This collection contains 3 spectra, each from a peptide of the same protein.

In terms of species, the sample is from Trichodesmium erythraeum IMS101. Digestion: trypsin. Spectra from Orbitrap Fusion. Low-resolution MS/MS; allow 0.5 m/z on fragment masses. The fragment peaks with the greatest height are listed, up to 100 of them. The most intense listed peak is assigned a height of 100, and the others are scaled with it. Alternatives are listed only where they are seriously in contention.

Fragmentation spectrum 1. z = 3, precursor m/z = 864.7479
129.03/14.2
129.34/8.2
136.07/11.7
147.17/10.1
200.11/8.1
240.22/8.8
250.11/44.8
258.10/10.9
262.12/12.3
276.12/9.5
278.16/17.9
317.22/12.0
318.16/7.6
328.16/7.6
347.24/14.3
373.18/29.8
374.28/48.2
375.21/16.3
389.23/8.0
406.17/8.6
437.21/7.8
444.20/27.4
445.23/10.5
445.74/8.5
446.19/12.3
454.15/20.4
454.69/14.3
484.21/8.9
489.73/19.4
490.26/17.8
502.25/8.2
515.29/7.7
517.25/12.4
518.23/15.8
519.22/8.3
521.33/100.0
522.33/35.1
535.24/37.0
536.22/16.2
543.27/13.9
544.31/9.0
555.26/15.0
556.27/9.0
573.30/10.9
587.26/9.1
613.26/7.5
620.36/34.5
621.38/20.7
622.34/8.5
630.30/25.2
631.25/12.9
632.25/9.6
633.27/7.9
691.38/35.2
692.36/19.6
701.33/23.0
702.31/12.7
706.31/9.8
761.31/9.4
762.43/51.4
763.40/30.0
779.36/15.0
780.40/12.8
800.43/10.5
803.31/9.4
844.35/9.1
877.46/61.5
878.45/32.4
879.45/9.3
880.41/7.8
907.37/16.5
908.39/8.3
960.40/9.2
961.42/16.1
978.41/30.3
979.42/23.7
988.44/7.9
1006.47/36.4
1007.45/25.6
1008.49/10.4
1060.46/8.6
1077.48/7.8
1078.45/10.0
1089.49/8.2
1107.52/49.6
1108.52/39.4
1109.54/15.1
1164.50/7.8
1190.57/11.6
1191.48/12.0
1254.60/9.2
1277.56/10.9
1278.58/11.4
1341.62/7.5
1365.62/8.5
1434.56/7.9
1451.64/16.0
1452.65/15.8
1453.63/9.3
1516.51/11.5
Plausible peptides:
1) NYKEPFQAVSSSM[+15.9949]TEDAAVFGGLK (99%)
Ions assigned: {"y5": 521.33, "y9": 877.46, "y8": 762.43, "y11": 1107.52, "y4": 374.28, "a2": 250.11, "y11 13C": 1108.52, "b4": 535.24, "y10": 1006.47, "y7": 691.38, "y5 13C": 522.33, "y6": 620.36, "y9 13C": 878.45, "b8": 978.41, "y8 13C": 763.40, "y10 13C": 1007.45, "b8 13C": 979.42, "b7^2": 454.15, "y7 13C": 692.36, "b8^2": 489.73, "b2": 278.16, "b7 or y18^2": 907.37, "y4 13C": 375.21, "b4 13C": 536.22, "b8-17": 961.42, "b4-17": 518.23, "b6": 779.36, "b4-18": 517.25, "y3": 317.22, "imm(Y)": 136.07, "y1": 147.17, "b6-18": 761.31, "y12": 1254.60, "b8-18": 960.40, "b9-17": 1060.46, "b3": 406.17, "y11-18": 1089.49, "b3-17": 389.23, "y10-18": 988.44, "b10": 1164.50, "b9": 1077.48, "y13": 1341.62}

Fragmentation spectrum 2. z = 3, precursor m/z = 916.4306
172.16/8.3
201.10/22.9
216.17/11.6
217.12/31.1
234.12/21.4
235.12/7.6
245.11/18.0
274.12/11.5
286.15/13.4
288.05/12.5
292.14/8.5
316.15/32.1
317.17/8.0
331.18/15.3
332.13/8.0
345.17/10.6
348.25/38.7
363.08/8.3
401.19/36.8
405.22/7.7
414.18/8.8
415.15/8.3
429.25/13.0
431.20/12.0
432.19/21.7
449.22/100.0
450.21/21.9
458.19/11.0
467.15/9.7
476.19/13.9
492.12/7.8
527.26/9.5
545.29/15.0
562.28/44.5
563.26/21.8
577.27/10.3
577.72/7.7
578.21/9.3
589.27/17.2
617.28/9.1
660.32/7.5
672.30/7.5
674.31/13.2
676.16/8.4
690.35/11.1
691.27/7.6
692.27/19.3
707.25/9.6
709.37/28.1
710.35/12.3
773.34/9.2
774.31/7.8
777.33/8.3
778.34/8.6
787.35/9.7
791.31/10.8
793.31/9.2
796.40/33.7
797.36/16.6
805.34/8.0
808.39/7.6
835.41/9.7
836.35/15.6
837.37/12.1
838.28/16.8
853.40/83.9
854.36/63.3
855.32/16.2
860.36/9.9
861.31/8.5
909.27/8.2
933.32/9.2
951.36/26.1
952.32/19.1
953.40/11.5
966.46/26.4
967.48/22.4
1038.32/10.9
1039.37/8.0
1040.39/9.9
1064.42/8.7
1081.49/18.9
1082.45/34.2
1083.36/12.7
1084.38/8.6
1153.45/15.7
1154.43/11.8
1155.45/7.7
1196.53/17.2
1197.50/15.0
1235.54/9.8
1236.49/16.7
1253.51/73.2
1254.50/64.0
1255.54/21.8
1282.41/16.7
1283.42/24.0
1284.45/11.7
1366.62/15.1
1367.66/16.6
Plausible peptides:
1) MIALC[+57.0215]TTC[+57.0215]MAEVIGDDLGSFITNSK (99%)
Ions assigned: {"y4": 449.22, "y8": 853.40, "y12": 1253.51, "y12 13C": 1254.50, "y5": 562.28, "y3": 348.25, "b9": 1082.45, "y7": 796.40, "b3": 316.15, "a2": 217.12, "y6": 709.37, "y9": 966.46, "b8": 951.36, "y4 13C": 450.21, "y5 13C": 563.26, "y4-17": 432.19, "y2": 234.12, "b8 13C": 952.32, "y10": 1081.49, "b2": 245.11, "b5": 589.27, "y11": 1196.53, "y7 13C": 797.36, "b10": 1153.45, "y8-17": 836.35, "y3-17": 331.18, "y13": 1366.62, "y11 13C": 1197.50, "y5-17": 545.29, "b4": 429.25, "b9 13C": 1083.36, "y6 13C": 710.35, "y4-18": 431.20, "b10 13C": 1154.43, "b6": 690.35, "b7": 791.31, "y8-18": 835.41, "b7-18": 773.34, "b9-18 or y10-17": 1064.42, "y7-18": 778.34, "b6-18": 672.30}

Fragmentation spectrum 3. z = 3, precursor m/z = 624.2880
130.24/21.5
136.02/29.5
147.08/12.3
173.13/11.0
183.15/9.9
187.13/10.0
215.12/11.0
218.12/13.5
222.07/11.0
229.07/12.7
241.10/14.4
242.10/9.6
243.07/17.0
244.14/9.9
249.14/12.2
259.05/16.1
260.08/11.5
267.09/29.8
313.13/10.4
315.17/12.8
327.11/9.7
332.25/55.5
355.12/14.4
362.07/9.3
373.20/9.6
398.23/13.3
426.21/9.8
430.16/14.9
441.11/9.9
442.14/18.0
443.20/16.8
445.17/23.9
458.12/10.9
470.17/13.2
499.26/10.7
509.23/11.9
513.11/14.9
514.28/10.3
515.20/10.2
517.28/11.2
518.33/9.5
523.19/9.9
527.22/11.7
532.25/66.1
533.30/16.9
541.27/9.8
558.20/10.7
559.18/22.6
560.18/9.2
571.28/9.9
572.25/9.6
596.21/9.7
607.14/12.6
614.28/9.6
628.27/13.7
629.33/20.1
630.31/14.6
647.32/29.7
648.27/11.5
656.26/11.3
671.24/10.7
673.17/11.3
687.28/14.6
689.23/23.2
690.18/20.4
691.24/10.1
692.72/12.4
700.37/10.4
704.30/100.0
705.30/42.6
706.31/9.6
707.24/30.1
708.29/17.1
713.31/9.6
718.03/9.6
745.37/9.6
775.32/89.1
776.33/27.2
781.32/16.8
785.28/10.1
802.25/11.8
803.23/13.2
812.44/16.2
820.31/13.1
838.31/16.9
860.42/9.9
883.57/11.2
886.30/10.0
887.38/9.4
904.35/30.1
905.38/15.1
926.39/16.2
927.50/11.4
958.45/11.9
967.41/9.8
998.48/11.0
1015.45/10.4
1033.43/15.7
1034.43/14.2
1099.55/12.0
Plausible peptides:
1) MYNGGTTLEEAGDSINAK (99%)
Ions assigned: {"y7": 704.30, "y8": 775.32, "y5": 532.25, "y3": 332.25, "y7 13C": 705.30, "b7-18": 707.24, "y9": 904.35, "a2": 267.09, "y6": 647.32, "imm(Y)": 136.02, "y8 13C": 776.33, "y4": 445.17, "b7-18 13C": 708.29, "b8": 838.31, "y5 13C": 533.30, "y10": 1033.43, "y9 13C": 905.38, "y7-17": 687.28, "y2": 218.12, "b8-18": 820.31, "b6-17": 607.14, "y1": 147.08, "y6 13C": 648.27, "y10^2": 517.28, "b5": 523.19, "b9": 967.41}

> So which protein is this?
Nitrogenase molybdenum-iron protein beta chain (nifK, O84930).

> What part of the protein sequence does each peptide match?
NYKEPFQAVSSSMTEDAAVFGGLK (105-128), MIALCTTCMAEVIGDDLGSFITNSK (145-169), MYNGGTTLEEAGDSINAK (267-284).

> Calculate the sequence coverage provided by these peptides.
They account for 67 of the protein's 512 residues (13%).